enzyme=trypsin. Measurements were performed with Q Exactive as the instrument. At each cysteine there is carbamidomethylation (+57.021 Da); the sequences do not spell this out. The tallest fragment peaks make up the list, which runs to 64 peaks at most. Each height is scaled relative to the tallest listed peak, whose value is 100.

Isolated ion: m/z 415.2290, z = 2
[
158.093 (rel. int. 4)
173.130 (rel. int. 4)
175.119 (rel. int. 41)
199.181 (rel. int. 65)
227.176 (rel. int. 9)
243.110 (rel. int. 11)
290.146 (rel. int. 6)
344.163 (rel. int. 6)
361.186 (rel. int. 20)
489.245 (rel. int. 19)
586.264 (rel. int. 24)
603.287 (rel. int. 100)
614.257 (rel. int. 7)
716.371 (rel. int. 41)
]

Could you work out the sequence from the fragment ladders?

Converting the precursor at m/z 415.2290 (2+) to neutral mass gives 828.443 Da.

y ions in order from the C-terminus, measured from water plus a proton (19.018):
y1 175.119: +156.101 = R
y2 290.146: +115.027 = D
y3 361.186: +71.040 = A
y4 489.245: +128.059 = Q
y5 603.287: +114.042 = N
y6 716.371: +113.084 = L/I
How far from the last y ion to MH+? 113.08 = L/I

matched_peptide = LLNQADR; calculated_mass = 828.445 Da. The masses do not tell L from I, so that choice is not read from the ladders.

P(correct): 99%
Assignments: 603.287: y5, 199.181: a2, 175.119: y1, 716.371: y6, 586.264: y5-NH3, 361.186: y3, 489.245: y4, 243.110: NQ internal, 227.176: b2, 290.146: y2, 158.093: y1-NH3